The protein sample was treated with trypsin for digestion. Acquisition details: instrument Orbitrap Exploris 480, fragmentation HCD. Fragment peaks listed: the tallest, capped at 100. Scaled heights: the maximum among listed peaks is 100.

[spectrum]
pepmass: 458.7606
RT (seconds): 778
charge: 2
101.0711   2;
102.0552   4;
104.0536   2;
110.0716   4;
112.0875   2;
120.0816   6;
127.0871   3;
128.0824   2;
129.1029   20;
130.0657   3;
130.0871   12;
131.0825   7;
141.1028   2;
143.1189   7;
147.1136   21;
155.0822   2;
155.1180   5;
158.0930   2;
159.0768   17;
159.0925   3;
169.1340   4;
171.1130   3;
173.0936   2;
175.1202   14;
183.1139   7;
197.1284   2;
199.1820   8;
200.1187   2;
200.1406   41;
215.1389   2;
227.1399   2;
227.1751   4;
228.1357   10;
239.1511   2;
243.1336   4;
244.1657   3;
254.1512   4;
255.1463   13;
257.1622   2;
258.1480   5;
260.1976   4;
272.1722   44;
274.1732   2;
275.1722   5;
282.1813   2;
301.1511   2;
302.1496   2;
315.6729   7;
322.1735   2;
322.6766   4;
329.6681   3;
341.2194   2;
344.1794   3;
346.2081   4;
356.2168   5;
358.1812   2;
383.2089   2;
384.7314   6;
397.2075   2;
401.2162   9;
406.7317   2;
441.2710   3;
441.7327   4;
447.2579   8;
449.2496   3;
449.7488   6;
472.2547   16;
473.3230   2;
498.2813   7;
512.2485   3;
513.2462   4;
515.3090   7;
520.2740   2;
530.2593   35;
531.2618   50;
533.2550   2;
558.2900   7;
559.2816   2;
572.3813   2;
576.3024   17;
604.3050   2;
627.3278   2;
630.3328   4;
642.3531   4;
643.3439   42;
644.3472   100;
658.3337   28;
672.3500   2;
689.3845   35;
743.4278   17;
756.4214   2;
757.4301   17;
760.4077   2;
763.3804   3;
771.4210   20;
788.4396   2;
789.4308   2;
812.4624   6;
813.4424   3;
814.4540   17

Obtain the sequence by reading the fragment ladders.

Charge 2+ and m/z 458.7606 put the neutral mass of the precursor at 915.507 Da.

y series, reading in from the C-terminus, initial value water plus a proton (19.018):
y1 147.1136: +128.0958 = K
y2 275.1722: +128.0586 = Q
y3 346.2081: +71.0359 = A
y4 447.2579: +101.0498 = T
y5 576.3024: +129.0445 = E
y6 689.3845: +113.0821 = L/I
From the end of the y ladder to the whole peptide (MH+): 227.13 = a gap that could be A + R, or L/I + N, or Q + V

b series, read from the N-terminus, starting from a proton (1.007):
b2 228.1357: +227.1284 = a gap that could be A + R, or L/I + N, or Q + V
b3 341.2194: +113.0837 = L/I
b 642.3531: +301.1337 = residues left unassigned
Taking water and the last b ion from MH+ leaves 256.15 = a gap that could be K + Q

Putting the steps together: [227.1284 Da]LETAQK. This is not a full sequence. I and L are not distinguished.

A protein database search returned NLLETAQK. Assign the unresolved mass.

The gap of 227.1284 is NL, calculated 227.127.
Whole peptide: calculated 915.503 Da, measured 915.507.

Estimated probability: 0.99
Fragment assignments:
147.1136  y1
275.1722  y2
346.2081  y3
447.2579  y4
576.3024  y5
689.3845  y6
228.1357  b2
341.2194  b3
642.3531  b6
129.1029  y1-H2O
130.0871  y1-NH3
257.1622  y2-H2O
258.1480  y2-NH3
558.2900  y5-H2O
559.2816  y5-NH3
672.3500  y6-NH3
200.1406  a2
449.7488  prec-H2O++
301.1511  TAQ internal
356.2168  LLE internal
101.0711  imm(Q)
102.0552  imm(E)